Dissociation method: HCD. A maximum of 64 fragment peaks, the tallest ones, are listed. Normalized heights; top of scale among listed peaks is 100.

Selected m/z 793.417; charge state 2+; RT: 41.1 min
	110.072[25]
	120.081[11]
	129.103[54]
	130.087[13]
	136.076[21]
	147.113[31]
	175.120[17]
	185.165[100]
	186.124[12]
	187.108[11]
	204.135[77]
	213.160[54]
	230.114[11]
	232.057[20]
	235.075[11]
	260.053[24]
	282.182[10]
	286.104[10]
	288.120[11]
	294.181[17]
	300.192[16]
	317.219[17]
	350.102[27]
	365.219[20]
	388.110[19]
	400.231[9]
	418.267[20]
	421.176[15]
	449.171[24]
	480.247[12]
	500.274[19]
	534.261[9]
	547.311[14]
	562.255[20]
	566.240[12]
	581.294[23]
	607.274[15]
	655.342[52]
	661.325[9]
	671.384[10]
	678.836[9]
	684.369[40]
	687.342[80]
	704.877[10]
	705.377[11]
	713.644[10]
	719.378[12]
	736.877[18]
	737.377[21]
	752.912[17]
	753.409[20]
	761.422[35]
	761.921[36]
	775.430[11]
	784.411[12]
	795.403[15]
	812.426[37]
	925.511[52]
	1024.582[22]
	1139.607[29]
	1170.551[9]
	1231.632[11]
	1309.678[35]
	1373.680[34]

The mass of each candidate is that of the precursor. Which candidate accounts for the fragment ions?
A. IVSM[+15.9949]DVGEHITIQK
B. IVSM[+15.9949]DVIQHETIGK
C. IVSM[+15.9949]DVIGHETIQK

Answer: B

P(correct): 99%
Peak annotations:
147.113,y1
204.135,y2
317.219,y3
418.267,y4
547.311,y5
684.369,y6
812.426,y7
925.511,y8
1024.582,y9
1139.607,y10
1373.680,y12
687.342,y12++
736.877,y13++
213.160,b2
300.192,b3
562.255,b5
661.325,b6
129.103,y1-H2O
130.087,y1-NH3
186.124,y2-H2O
187.108,y2-NH3
795.403,y7-NH3
1309.678,y12-CH4SO
655.342,y12-CH4SO++
704.877,y13-CH4SO++
282.182,b3-H2O
185.165,a2
534.261,a5
761.422,precursor-CH4SO++
784.411,precursor-H2O++
235.075,internal SM[+15.9949]
350.102,internal SM[+15.9949]D
449.171,internal VSM[+15.9949]D
110.072,immonium H
705.377,y13-CH4SO++ M+1
737.377,y13++ M+1
761.921,precursor-CH4SO++ M+1